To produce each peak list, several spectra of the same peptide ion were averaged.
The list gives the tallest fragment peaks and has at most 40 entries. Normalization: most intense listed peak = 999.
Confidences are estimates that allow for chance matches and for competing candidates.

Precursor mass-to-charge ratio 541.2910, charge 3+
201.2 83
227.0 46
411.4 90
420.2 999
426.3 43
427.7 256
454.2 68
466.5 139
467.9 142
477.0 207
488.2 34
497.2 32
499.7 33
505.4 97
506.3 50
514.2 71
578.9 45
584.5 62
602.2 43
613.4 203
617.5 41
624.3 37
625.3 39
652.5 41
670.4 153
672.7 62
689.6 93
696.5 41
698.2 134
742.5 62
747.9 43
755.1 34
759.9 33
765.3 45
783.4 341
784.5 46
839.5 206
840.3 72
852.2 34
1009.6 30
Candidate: LIQVSELPEFYQR [near certain]
Mods: none; Calculated monoisotopic mass: 1620.8512 Da; Cleavages seen: 8 of 12; Protein: Chromatin structure-remodeling complex subunit snf21 (snf21, Q9UTN6); Protein positions: 963-975; Protein's organism: Schizosaccharomyces pombe; Residues the ladder does not order: Q3-V4, S5-E6, Y11-R13
Matched peaks: 411.4 (y6-18(2+)) | 420.2 (y6(2+)) | 454.2 (b4) | 466.5 (y3) | 467.9 (y7-18(2+)) | 477.0 (y7(2+)) | 505.4 (b9(2+)) | 578.9 (b10(2+)) | 613.4 (y4) | 670.4 (b6) | 689.6 (y11-18(2+)) | 698.2 (y11(2+)) | 742.5 (y5) | 755.1 (y12(2+)) | 783.4 (b7) | 784.5 (b7 isotope) | 839.5 (y6) | 1009.6 (b9)

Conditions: The sample is from Schizosaccharomyces pombe. The data were collected using CID fragmentation. Fragment tolerance: 0.5 m/z.